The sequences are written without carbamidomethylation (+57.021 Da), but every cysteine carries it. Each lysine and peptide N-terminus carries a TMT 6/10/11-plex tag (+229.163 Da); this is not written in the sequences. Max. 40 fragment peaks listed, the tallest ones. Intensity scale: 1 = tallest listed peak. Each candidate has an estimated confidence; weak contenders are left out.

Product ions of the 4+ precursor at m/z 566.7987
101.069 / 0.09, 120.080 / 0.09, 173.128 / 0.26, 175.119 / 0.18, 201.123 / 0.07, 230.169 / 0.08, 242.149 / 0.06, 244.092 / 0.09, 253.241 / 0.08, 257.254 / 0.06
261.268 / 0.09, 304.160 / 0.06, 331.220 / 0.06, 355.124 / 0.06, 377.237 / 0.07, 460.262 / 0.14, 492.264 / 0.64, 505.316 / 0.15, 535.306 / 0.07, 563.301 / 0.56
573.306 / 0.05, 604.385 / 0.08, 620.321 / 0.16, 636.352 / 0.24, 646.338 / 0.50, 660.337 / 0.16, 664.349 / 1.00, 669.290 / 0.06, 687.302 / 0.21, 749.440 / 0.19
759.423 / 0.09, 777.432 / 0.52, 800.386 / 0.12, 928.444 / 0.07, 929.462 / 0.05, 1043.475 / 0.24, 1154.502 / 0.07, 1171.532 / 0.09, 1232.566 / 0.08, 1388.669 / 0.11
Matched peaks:
101.069  imm(Q)
120.080  imm(F)
173.128  internal-SL-CO
175.119  y1
201.123  internal-SL
230.169  whole tag
242.149  internal-LQ
244.092  internal-QD
331.220  y2
377.237  b1
460.262  y3
492.264  b2
535.306  a3
563.301  b3
636.352  a4
646.338  b4-H2O
664.349  b4
687.302  y5-NH3
749.440  a5
759.423  b5-H2O
777.432  b5
800.386  y6-NH3
928.444  y7-NH3
1043.475  y8-NH3
1171.532  y9-NH3
1388.669  y11
First choice: FDATLVSLQDQLEDERR
Probability correct: 99%
Modifications: only the fixed ones; Molecular formula: C94[13C]4H159N26[15N]O34; Calculated mass: 2263.1647 Da; Cleavages seen: 9 of 16; From protein: Uncharacterized protein (MGAL_10B077567, A0A8B6HIW0); Residues: 152-168; Species: Mytilus galloprovincialis; Neutral mass: 2263.166 Da; Residues the ladder does not order: S7-D14

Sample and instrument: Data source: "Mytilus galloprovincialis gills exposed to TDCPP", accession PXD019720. The sample was prepared from Mytilus galloprovincialis. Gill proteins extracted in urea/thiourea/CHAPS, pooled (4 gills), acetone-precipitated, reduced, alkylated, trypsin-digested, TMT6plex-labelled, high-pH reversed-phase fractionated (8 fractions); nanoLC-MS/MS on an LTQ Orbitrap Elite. Conditions of this sample: run type: fraction series; material: gills; mixed conditions: control, solvent control (acetone) and TDCPP 10 µg/L at 7 and 28 days; extract: high pH reversed-phase peptide fraction; fraction: fraction 4. The digesting enzyme was trypsin. The spectra were recorded on LTQ Orbitrap Elite.